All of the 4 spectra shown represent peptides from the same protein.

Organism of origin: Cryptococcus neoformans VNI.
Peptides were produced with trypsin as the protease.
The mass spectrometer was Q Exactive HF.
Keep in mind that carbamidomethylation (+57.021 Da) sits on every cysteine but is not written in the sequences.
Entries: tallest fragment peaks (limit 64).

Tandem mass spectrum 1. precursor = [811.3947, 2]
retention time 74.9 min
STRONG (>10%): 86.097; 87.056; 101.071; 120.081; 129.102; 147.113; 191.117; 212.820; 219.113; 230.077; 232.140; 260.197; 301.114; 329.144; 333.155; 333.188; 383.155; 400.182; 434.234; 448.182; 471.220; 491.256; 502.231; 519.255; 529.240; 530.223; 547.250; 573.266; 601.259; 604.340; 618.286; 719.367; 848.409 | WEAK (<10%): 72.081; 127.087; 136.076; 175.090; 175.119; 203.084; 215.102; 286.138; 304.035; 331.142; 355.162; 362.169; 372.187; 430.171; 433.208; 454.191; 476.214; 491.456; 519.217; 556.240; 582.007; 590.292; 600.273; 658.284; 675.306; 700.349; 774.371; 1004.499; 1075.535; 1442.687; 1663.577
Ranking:
- FANDVAGVEDLGTTGR 99%
Annotated peaks:
b4	448.182
b5	547.250
a5	519.255
b2	219.113
y5	491.256
imm F	120.081
b3	333.155
ANDV internal	400.182
NDV internal	329.144
y6	604.340
b5-NH3	530.223
ND internal	230.077
a2	191.117
y8	848.409
b6-NH3	601.259
y3	333.188
y2	232.140
imm N	87.056
b6	618.286
imm L/I	86.097
y4	434.234
AND internal	301.114
b5-H2O	529.240
y7	719.367
b4-H2O	430.171
imm V	72.081
y10	1004.499
b7-NH3	658.284
y1	175.119
a6	590.292
b7	675.306
b6-H2O	600.273
b8	774.371
y11	1075.535
DVA internal	286.138
DV internal	215.102

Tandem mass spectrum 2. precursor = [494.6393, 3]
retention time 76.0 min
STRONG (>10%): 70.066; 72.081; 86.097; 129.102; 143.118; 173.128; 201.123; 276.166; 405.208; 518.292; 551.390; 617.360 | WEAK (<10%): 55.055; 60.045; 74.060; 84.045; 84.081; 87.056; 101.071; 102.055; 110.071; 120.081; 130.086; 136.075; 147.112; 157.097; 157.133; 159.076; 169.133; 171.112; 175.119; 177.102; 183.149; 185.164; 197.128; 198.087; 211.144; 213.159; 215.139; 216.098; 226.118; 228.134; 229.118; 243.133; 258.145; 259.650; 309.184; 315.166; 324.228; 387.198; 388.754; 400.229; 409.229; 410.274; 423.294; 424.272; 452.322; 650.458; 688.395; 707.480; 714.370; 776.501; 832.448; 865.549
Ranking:
- KPLIVVGSAVLETR 99%
Annotated peaks:
imm V	72.081
imm L/I	86.097
y4	518.292
y3	405.208
y2	276.166
y5	617.360
AV-CO internal	143.118
b5	551.390
VG-CO internal	129.102
imm P	70.066
AV internal	171.112
imm K-NH3	84.081
y1	175.119
imm S	60.045
b4	452.322
y4++	259.650
y6	688.395
IV-CO internal	185.164
IV internal	213.159
b6	650.458
SA internal	159.076
b7	707.480
y8	832.448
b9	865.549
imm T	74.060
b9-H2O++	424.272
b8-H2O++	388.754
imm E	102.055
GSA-H2O internal	198.087
PL internal	211.144
b8-H2O	776.501
y5++	309.184
y3-H2O	387.198
PLIV internal	423.294
PLI internal	324.228
VG internal	157.097
LE internal	243.133
LE-CO internal	215.139
imm E-H2O	84.045
SAV internal	258.145
VGSA internal	315.166
GSA internal	216.098
PL-CO internal	183.149

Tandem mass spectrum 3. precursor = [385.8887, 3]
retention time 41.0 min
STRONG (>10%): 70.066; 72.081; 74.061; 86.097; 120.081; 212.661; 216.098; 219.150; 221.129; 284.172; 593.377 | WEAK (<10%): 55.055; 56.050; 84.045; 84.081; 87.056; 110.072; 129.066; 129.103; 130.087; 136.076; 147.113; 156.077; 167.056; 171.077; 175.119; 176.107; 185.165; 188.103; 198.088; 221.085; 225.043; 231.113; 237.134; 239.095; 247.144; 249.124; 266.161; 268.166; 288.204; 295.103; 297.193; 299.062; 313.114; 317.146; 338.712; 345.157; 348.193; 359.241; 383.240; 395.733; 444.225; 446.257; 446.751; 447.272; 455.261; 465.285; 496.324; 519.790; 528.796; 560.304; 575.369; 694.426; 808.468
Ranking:
- VFTNTPLVHK 99%
Annotated peaks:
imm V	72.081
imm F	120.081
a2	219.150
y5	593.377
y1++	74.061
imm L/I	86.097
TN internal	216.098
imm P	70.066
FT-CO internal	221.129
y2	284.172
b2	247.144
y1	147.113
FT internal	249.124
y3	383.240
imm K-NH3	84.081
y1-H2O	129.103
y6	694.426
y2-H2O	266.161
imm H	110.072
y8++	455.261
y4	496.324
TNT internal	317.146
y1-NH3	130.087
y8-H2O++	446.257
TN-CO internal	188.103
y9++	528.796
imm N	87.056
y5++	297.193
y7	808.468
y9-H2O++	519.790
VH internal	237.134
y8-NH3++	446.751
b3	348.193
PLVH internal	447.272
y7-H2O++	395.733
b4-H2O	444.225
y6-H2O++	338.712
FT-H2O internal	231.113
TN-H2O internal	198.088

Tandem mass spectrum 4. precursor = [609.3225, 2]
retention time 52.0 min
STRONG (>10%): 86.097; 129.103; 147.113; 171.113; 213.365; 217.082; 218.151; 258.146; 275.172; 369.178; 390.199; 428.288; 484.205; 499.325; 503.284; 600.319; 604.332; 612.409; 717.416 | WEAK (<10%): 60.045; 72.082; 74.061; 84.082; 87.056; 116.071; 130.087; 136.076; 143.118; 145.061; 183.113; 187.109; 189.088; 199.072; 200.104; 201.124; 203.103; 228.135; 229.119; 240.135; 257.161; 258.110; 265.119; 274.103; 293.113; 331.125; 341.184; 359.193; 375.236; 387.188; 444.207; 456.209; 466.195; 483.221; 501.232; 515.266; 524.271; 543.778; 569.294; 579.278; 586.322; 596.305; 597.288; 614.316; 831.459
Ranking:
- LGSENLTLDQK 99%
Annotated peaks:
imm L/I	86.097
y5	604.332
y2	275.172
b2	171.113
y1	147.113
y3	390.199
b3	258.146
y4	503.284
y1-H2O	129.103
b4-H2O	369.178
prec-H2O++	600.319
SE internal	217.082
b5-NH3	484.205
y6	717.416
y2-H2O	257.161
b4	387.188
y7	831.459
a2	143.118
b3-H2O	240.135
imm S	60.045
y1-NH3	130.087
b5	501.232
LD-CO internal	201.124
b6-NH3	597.288
SE-CO internal	189.088
y9-H2O++	515.266
b6	614.316
imm K-NH3	84.082
imm T	74.061
SE-H2O internal	199.072
y9++	524.271
a4	359.193
SEN internal	331.125
y5-H2O	586.322
imm N	87.056
SENL internal	444.207
b6-H2O	596.305
LD internal	229.119
b5-H2O	483.221
GS internal	145.061
GSE internal	274.103
y10-H2O++	543.778
NL internal	228.135

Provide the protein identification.
NADH-ubiquinone oxidoreductase 78 kDa subunit, mitochondrial (CNAG_03629, J9VFK3).

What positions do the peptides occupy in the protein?
VFTNTPLVHK (103-112), FANDVAGVEDLGTTGR (188-203), LGSENLTLDQK (365-375), KPLIVVGSAVLETR (479-492).

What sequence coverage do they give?
Coverage: 51 of 737 residues, 7%.